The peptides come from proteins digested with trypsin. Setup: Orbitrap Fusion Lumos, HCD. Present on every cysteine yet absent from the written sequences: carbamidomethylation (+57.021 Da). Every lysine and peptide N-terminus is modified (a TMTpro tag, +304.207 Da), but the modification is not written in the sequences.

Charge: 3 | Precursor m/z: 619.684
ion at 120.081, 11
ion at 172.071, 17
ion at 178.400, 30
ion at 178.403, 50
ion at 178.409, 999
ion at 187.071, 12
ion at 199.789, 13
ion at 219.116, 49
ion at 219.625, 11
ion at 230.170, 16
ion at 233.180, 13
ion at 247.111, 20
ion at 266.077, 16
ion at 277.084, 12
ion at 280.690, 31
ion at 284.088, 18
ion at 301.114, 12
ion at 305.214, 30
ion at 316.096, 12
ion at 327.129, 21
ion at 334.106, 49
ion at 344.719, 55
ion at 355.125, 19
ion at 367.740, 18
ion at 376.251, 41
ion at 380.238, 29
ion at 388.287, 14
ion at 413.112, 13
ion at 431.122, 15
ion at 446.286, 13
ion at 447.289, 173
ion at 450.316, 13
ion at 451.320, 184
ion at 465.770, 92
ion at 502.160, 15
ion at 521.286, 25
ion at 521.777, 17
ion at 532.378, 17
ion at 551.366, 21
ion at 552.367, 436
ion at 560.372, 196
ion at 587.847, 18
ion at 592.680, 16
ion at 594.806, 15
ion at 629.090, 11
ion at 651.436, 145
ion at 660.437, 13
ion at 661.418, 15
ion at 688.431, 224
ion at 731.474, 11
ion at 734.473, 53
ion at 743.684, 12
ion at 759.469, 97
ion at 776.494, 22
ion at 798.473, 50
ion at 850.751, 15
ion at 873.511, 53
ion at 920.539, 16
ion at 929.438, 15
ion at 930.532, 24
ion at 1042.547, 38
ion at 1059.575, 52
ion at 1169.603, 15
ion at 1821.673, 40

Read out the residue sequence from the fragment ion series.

The precursor m/z of 619.684 at charge 3+ translates to a neutral mass of 1856.030 Da.

y series, C-terminal residue first, counted from water plus a proton (19.018):
y1 451.320: +432.302 = K(+304.21)
y2 552.367: +101.047 = T
y3 651.436: +99.069 = V
y4 798.473: +147.037 = M(+15.99)
Gap between the last y ion and the whole peptide (MH+): 1058.56 = a gap (residues unknown)

b ions read from the N-terminal end; the starting point is a proton (1.007):
b1 376.251: +375.244 = A with the terminal +304.21
b2 447.289: +71.038 = A
b3 560.372: +113.083 = L/I
b4 688.431: +128.059 = Q
b5 759.469: +71.038 = A
b6 873.511: +114.042 = N
b7 930.532: +57.021 = G
b8 1059.575: +129.043 = E

AAIQANGEM(ox)VTK matches; calculated mass 1856.032 Da. Note that the steps do not separate L from I.

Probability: 0.99
Assigned peaks: 451.320: y1 +K, 552.367: y2 +T, 651.436: y3 +V, 798.473: y4 +M(ox), 376.251: b1 +A, 447.289: b2 +A, 560.372: b3 +I, 688.431: b4 +Q, 759.469: b5 +A, 873.511: b6 +N, 930.532: b7 +G, 1059.575: b8 +E, 734.473: y4-CH4SO, 920.539: y6-CH4SO, 1042.547: b8-NH3, 532.378: a3, 660.437: a4, 731.474: a5, 172.071: int NG, 187.071: int GE, 219.116: int M(ox)V-CO, 247.111: int M(ox)V, 277.084: int EM(ox), 301.114: int NGE, 316.096: int GEM(ox)-H2O, 334.106: int GEM(ox), 305.214: whole tag